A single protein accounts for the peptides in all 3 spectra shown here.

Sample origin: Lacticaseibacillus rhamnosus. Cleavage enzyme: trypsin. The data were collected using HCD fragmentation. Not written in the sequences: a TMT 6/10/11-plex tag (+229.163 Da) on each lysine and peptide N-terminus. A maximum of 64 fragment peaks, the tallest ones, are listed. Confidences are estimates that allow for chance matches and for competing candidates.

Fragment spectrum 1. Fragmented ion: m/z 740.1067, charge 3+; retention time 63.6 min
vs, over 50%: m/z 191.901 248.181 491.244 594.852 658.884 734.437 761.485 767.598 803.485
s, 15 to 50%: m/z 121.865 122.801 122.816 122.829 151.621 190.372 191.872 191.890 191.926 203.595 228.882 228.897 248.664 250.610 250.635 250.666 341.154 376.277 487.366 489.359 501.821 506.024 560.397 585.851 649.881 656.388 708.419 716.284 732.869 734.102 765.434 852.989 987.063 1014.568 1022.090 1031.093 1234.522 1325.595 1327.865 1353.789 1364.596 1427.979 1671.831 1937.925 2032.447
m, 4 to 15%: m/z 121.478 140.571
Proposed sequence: TKNVTADQVNEAIK
Confidence: 99%
Fragment ions:
376.277 → y1
489.359 → y2
501.821 → b5^2
560.397 → y3
585.851 → b7-H2O^2
594.852 → b7^2
649.881 → b8-H2O^2
658.884 → b8^2
708.419 → b9^2
734.102 → p-H2O^3
734.437 → p-NH3^3
765.434 → b10^2
803.485 → y5

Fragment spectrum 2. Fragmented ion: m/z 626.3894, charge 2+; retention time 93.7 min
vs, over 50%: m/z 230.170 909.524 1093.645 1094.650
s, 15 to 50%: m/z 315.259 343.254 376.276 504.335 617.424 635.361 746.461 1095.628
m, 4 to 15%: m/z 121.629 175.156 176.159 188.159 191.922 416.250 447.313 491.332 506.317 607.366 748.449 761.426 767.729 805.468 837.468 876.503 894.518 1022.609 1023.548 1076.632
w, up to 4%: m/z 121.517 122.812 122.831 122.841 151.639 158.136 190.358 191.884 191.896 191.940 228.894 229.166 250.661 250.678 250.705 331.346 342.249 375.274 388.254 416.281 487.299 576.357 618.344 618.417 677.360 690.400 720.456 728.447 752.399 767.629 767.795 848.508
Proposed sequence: IYELGAK
Confidence: 99%
Fragment ions:
230.170 → intact tag
315.259 → a1
343.254 → b1
376.276 → y1
447.313 → y2
504.335 → y3
506.317 → b2
607.366 → a3
617.424 → y4
635.361 → b3
728.447 → y5-H2O
746.461 → y5
748.449 → b4
805.468 → b5
848.508 → a6
876.503 → b6
909.524 → y6

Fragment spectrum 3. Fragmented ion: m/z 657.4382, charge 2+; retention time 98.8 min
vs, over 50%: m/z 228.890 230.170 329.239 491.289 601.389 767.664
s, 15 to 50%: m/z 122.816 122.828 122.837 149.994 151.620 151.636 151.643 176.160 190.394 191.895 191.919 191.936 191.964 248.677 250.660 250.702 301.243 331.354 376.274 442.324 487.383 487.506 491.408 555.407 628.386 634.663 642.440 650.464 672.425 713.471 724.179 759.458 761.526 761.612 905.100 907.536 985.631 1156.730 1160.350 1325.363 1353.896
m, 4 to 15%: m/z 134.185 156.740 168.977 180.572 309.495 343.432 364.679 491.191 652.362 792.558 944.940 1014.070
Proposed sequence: VLISAPAGK
Confidence: 90%
Fragment ions:
230.170 → intact tag
301.243 → a1
329.239 → b1
376.274 → y1
442.324 → b2
555.407 → b3
601.389 → y4
642.440 → b4
672.425 → y5
713.471 → b5
759.458 → y6
985.631 → y8

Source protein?
Glyceraldehyde-3-phosphate dehydrogenase (gap, A0A0E3CRJ7).

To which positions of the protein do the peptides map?
IYELGAK (21-27), VLISAPAGK (122-130), TKNVTADQVNEAIK (255-268).

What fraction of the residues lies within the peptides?
They cover 30 of 340 residues (9%).